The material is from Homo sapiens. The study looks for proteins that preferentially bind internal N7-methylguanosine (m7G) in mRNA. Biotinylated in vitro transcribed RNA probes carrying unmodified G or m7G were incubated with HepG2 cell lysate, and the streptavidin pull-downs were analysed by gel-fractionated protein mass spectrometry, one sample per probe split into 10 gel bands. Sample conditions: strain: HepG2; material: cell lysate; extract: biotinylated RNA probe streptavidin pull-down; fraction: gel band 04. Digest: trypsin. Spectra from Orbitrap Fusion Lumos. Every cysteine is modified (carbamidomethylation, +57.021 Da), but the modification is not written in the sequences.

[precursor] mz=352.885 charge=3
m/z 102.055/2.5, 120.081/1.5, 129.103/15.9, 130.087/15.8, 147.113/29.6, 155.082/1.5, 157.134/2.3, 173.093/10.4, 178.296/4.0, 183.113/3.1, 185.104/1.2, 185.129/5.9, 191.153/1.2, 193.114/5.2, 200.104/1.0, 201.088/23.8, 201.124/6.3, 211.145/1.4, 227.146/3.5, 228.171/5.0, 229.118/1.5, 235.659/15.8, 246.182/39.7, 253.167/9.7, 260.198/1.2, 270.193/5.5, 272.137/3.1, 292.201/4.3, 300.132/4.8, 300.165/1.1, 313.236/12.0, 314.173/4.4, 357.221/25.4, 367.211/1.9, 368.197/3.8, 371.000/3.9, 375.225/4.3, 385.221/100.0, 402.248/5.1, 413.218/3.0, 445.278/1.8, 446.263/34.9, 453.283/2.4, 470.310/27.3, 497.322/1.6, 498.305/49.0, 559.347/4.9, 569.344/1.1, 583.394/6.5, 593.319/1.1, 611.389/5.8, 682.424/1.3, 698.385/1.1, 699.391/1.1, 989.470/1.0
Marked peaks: y1 at 147.113; y2 at 260.198; y5 at 559.347; b2 at 229.118; b3 at 385.221; b3++ at 193.114; b4 at 498.305; y1-H2O at 129.103; y1-NH3 at 130.087; b3-H2O at 367.211; b3-NH3 at 368.197; a2 at 201.124; a4 at 470.310; int(AL-CO) at 157.134; int(AL) at 185.129; int(RL) at 270.193; imm(E) at 102.055
Assignment: VERLEVALK (confident, 98%)
PTMs: none | Matched intensity: 52% | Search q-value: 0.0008 | Source protein: Optineurin (OPTN, Q96CV9) | Residues: 247-255 | Organism: Homo sapiens | Neutral mass: 1055.633 Da | Order taken from the database: V1-E2, E5-A7